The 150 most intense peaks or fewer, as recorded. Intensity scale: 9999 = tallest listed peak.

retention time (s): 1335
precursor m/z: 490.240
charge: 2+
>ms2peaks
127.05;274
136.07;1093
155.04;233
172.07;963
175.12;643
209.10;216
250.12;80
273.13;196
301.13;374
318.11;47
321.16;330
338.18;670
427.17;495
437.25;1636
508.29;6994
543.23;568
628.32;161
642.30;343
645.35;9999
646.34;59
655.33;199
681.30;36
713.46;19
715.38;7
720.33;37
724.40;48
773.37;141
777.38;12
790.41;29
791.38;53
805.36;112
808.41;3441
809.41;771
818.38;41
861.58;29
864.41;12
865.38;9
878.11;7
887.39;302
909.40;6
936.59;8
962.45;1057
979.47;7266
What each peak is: none
Best candidate: unassigned
Precursor neutral mass: 978.465 Da

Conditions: In terms of species, the sample is from Homo sapiens. The sample: material: kidney matrix stone; clinical group: nephrolithiasis; extract: guanidine HCl/EDTA protein extract, tryptic digest. Enzyme used for proteolysis: trypsin. These spectra were measured on Orbitrap Fusion.